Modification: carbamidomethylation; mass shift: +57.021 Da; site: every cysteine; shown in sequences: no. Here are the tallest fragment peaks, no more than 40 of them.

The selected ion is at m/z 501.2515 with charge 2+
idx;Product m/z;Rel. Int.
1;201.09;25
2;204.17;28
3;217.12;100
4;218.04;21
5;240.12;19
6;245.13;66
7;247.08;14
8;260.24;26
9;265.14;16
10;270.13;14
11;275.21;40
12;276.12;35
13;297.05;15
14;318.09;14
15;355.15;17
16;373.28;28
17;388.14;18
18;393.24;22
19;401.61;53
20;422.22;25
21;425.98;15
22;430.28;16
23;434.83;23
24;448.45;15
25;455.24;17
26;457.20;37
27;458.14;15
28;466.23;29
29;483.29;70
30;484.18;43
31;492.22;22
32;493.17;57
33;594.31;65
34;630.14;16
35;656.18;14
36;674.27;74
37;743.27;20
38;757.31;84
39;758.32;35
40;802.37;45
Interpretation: DEYTAFKK
Confidence: 99%
Monoisotopic mass: 1000.4866 Da
Mass error: +1.9 ppm
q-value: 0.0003
Protein match: Nicotinate phosphoribosyltransferase (pncB, O32090)
Protein positions: 214-221
Taxon: Bacillus subtilis
Precursor neutral mass: 1000.488 Da
Order taken from the database: D1-E2
Ions assigned: a2 at 217.12 | y6 at 757.31 | b2 at 245.13 | y5 at 594.31 | y4 at 493.17 | y2 at 275.21 | y6 13C at 758.32 | y3 at 422.22 | p-H2O(2+) at 492.22 | y4(2+) at 247.08

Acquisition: organism=Bacillus subtilis subsp. subtilis NCIB 3610 = ATCC 6051 = DSM 10. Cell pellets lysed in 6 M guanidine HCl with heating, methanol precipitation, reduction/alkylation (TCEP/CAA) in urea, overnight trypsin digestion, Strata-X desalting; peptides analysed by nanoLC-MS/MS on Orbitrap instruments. Recorded for this sample: strain: NCIB 3610; material: pellicle biofilm cells; time: 28 h. The proteins were cleaved with trypsin. Fragment ions were generated by HCD. Fragment tolerance: 0.5 m/z.